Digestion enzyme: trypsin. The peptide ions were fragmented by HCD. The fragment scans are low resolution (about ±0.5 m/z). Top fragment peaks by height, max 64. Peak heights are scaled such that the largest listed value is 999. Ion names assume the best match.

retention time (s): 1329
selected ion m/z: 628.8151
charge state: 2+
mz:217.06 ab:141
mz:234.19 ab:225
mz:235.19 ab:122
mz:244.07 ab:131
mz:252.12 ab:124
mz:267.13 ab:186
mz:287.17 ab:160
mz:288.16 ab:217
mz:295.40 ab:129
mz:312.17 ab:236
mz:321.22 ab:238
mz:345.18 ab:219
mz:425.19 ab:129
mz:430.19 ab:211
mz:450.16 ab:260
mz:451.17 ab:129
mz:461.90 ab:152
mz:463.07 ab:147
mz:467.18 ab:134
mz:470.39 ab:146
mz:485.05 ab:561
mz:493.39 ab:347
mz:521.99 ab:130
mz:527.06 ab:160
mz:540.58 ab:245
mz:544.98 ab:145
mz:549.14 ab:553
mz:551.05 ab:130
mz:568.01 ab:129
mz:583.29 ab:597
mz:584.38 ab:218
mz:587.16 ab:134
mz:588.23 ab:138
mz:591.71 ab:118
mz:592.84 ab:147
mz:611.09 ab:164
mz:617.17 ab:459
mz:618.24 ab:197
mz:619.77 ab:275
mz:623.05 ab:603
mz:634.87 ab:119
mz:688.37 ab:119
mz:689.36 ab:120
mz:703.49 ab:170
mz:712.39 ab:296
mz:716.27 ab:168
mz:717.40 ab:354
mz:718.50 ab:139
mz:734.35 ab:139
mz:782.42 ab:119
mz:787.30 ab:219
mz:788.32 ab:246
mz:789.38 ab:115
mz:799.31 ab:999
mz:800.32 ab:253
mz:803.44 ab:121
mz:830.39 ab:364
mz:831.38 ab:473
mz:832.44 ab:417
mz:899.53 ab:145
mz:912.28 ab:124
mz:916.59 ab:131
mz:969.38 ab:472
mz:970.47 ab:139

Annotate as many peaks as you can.
y2+ = 312.17; y3+ = 425.19; y5+ = 583.29; y6+ = 712.39; y7+ = 799.31; y9+ = 969.38; b3+ = 288.16; b4+ = 345.18; y7-NH3+ = 782.42; a5+ = 430.19; precursor-H2O++ = 619.77; y5+ 13C = 584.38; y7+ 13C = 800.32; y9+ 13C = 970.47

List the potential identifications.
TGEGLSESAIHR
Confidence in the match: confident, 99%

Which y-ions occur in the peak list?
y2, y3, y5, y6, y7 and y9.

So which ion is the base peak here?
Ion: y7+. m/z: 799.31. Corresponds to the last 7 residues (SESAIHR), charge 1+.